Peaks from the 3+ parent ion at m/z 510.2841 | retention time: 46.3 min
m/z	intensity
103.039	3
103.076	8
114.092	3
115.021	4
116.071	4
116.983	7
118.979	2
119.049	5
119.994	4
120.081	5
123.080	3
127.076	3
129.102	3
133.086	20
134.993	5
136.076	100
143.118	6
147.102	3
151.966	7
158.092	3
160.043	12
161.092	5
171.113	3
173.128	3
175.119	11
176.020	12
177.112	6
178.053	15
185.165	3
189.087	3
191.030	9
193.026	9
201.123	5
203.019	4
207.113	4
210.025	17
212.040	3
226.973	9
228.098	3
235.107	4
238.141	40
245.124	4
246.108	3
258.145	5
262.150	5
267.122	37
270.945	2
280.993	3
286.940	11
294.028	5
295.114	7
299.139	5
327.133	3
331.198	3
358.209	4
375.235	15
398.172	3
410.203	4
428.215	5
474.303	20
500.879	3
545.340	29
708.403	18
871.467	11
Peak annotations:
- y1 +R, 175.119
- y2 +S, 262.150
- y3 +L, 375.235
- y4 +V, 474.303
- y5 +A, 545.340
- y6 +Y, 708.403
- y7 +Y, 871.467
- b2 +TS, 189.087
- b3 +G, 246.108
- y1-NH3, 158.092
- y2-NH3, 245.124
- y3-NH3, 358.209
- b3-H2O, 228.098
- b5-H2O, 428.215
- a2, 161.092
- int(GI-CO), 143.118
- int(GI), 171.113
- int(IS-CO), 173.128
- int(IS), 201.123
- int(YA-CO), 207.113
- int(YA), 235.107
- int(SGI), 258.145
- int(YY-CO), 299.139
- int(YY), 327.133
- int(YYA), 398.172
- immonium Y, 136.076
Call: TSGISLVYYAVLSR
Match probability: 99%
Cleavages seen: 9 of 13 | Measured neutral mass: 1527.830 Da | Order taken from the database: T1-S2, I4-V7

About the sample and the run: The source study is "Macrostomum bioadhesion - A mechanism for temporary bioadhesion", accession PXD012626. Sample source (organism): Macrostomum lignano. Experimental condition: strain: DV1; material: adhesive footprints. Digestion enzyme: trypsin. These are HCD spectra acquired on Q Exactive.